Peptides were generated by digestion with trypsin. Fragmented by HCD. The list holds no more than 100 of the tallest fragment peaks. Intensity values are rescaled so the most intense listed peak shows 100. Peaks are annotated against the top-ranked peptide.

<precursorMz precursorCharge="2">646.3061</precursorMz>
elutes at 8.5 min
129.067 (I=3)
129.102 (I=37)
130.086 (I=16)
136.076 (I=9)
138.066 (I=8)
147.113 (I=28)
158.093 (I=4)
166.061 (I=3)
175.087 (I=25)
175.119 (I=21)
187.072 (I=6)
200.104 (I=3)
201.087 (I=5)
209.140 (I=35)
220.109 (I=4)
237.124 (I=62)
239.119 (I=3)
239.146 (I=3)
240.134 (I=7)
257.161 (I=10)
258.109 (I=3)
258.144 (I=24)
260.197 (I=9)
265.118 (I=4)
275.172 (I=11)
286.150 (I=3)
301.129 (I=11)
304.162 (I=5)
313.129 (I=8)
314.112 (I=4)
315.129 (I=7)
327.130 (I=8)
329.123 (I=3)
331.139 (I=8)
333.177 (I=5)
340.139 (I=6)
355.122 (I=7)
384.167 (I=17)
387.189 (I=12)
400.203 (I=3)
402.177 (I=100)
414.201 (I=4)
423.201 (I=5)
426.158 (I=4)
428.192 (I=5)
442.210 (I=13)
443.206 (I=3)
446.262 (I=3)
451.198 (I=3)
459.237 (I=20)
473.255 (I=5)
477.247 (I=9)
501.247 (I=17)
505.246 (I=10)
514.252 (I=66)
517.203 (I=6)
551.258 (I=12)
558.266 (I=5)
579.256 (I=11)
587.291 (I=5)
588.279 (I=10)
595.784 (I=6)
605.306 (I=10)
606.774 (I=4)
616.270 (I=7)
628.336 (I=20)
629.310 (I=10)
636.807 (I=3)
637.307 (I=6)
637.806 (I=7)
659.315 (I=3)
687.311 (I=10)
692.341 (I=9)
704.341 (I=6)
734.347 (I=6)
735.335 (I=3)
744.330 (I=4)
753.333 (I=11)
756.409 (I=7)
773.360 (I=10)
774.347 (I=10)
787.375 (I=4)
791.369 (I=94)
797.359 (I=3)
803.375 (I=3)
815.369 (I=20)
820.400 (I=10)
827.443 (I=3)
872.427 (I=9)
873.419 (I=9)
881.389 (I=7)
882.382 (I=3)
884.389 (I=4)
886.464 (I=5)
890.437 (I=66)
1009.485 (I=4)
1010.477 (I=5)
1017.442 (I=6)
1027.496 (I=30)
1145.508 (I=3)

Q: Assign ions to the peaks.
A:
  147.113 y1 +K
  275.172 y2 +Q
  477.247 y3 +W(+15.99)
  605.306 y4 +Q
  734.347 y5 +E
  791.369 y6 +G
  890.437 y7 +V
  1027.496 y8 +H
  514.252 y8 2+
  595.784 y9 2+ +Y
  265.118 b2 +TY
  402.177 b3 +H
  501.247 b4 +V
  558.266 b5 +G
  687.311 b6 +E
  815.369 b7 +Q
  1017.442 b8 +W(+15.99)
  1145.508 b9 +Q
  129.102 y1-H2O
  130.086 y1-NH3
  257.161 y2-H2O
  258.144 y2-NH3
  459.237 y3-H2O
  587.291 y4-H2O
  588.279 y4-NH3
  773.360 y6-H2O
  774.347 y6-NH3
  872.427 y7-H2O
  873.419 y7-NH3
  1009.485 y8-H2O
  1010.477 y8-NH3
  505.246 y8-H2O 2+
  384.167 b3-H2O
  797.359 b7-H2O
  237.124 a2
  659.315 a6
  787.375 a7
  637.307 precursor-H2O 2+
  187.072 int GE
  258.109 int EQ
  301.129 int YH
  315.129 int GEQ
  331.139 int QW(+15.99)
  414.201 int VGEQ
  423.201 int HVGE
  517.203 int GEQW(+15.99)
  136.076 imm. Y
  637.806 precursor-H2O 2+ isotope

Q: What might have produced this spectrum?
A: TYHVGEQW(+15.99)QK, very likely